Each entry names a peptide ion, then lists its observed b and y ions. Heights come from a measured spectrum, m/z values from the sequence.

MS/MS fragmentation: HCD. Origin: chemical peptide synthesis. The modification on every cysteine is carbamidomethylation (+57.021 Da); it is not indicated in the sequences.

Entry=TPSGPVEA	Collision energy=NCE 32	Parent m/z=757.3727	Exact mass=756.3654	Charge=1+
#m/z	abundance	Annotation
199.108	280	b2
219.098	270	y2
343.161	190	b4
415.219	830	y4
472.240	700	y5
539.282	780	b6
656.325	1000	y7
668.325	590	b7

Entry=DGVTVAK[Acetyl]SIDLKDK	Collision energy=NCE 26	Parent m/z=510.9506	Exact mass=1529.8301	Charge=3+
#m/z	abundance	Annotation
147.113	20	y1
173.056	60	b2
262.140	20	y2
272.124	90	b3
373.172	30	b4
390.235	20	y3
409.735	10	y7(2+)
494.787	60	y8(2+)
503.319	30	y4
530.306	350	y9(2+)
579.840	250	y10(2+)
618.346	40	y5
630.364	1000	y11(2+)
635.356	10	b12(2+)
679.898	100	y12(2+)
708.409	40	y13(2+)
731.430	30	y6
818.462	120	y7
988.567	30	y8
1059.604	100	y9

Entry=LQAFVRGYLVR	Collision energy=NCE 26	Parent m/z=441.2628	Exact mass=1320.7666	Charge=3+
#m/z	abundance	Annotation
175.119	40	y1
242.150	90	b2
382.232	10	y6(2+)
431.767	30	y7(2+)
505.301	90	y8(2+)
540.819	1000	y9(2+)
604.849	440	y10(2+)
607.356	20	y5

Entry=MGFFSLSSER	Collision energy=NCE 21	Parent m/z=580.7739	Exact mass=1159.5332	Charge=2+
#m/z	abundance	Annotation
175.119	56	y1
189.069	236	b2
304.162	56	y2
336.138	583	b3
391.194	167	y3
413.209	42	y7(2+)
478.226	486	y4
483.206	181	b4
486.743	292	y8(2+)
515.254	28	y9(2+)
570.238	97	b5
591.310	333	y5
678.342	1000	y6
683.322	69	b6
770.354	28	b7
825.410	806	y7
972.479	194	y8
1029.500	458	y9

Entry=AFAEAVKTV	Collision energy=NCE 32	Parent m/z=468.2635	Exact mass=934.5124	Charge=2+
#m/z	abundance	Annotation
118.086	210	y1
219.113	1000	b2
219.134	160	y2
290.150	180	b3
347.229	600	y3
419.193	100	b4
446.297	180	y4
517.334	290	y5
646.377	190	y6
717.414	520	y7
818.441	90	b8

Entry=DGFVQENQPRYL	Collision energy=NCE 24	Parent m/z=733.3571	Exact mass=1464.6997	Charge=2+
#m/z	abundance	Annotation
132.102	20	y1
295.165	50	y2
320.124	430	b3
419.193	230	b4
451.266	50	y3
524.265	80	y8(2+)
547.251	90	b5
548.319	1000	y4
573.799	130	y9(2+)
586.278	50	b10(2+)
647.333	60	y10(2+)
667.810	110	b11(2+)
675.844	40	y11(2+)
676.378	150	y5
790.421	250	y6
918.395	200	b8
919.463	390	y7
1047.522	600	y8
1146.590	120	y9
1171.549	20	b10

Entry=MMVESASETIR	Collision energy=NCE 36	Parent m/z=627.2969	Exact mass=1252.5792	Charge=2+
#m/z	abundance	Annotation
175.119	290	y1
263.088	770	b2
362.157	100	b3
389.251	130	y3
518.293	70	y4
605.325	200	y5
676.362	200	y6
763.394	830	y7
892.437	1000	y8
991.505	950	y9
1122.546	110	y10

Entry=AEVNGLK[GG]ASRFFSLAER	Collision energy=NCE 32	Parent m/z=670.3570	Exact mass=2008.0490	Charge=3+
#m/z	abundance	Annotation
175.119	120	y1
201.087	430	b2
300.155	60	b3
375.199	20	y3
513.280	20	y8(2+)
556.796	70	y9(2+)
575.315	70	y5
592.315	240	y10(2+)
713.383	320	y11(2+)
722.383	40	y6
769.926	130	y12(2+)
798.436	610	y13(2+)
855.458	1000	y14(2+)
869.452	60	y7
897.479	20	b8
904.992	680	y15(2+)
969.513	50	y16(2+)

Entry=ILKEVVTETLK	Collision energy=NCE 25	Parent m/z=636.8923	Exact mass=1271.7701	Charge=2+
#m/z	abundance	Annotation
147.113	50	y1
227.175	120	b2
260.197	10	y2
355.270	50	b3
361.245	40	y3
484.313	140	b4
490.287	30	y4
523.808	1000	y9(2+)
580.350	270	y10(2+)
583.381	90	b5
591.335	90	y5
682.450	50	b6
690.403	160	y6
789.472	200	y7
918.514	480	y8
1013.588	20	b9
1046.609	290	y9
1126.672	10	b10

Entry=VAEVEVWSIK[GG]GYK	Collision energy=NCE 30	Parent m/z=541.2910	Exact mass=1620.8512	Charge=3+
#m/z	abundance	Annotation
147.113	170	y1
171.113	580	b2
300.155	420	b3
305.171	10	y4(2+)
310.176	90	y2
361.713	50	y5(2+)
367.198	470	y3
399.224	140	b4
405.229	70	y6(2+)
498.269	200	y7(2+)
528.266	420	b5
547.803	90	y8(2+)
609.336	570	y4
612.325	70	y9(2+)
627.335	130	b6
628.338	30	b10(2+)
661.859	80	y10(2+)
722.420	320	y5
726.380	60	y11(2+)
761.899	80	y12(2+)
809.452	1000	y6
813.414	30	b7
995.531	770	y7
1094.599	230	y8
1223.642	160	y9
1322.710	20	y10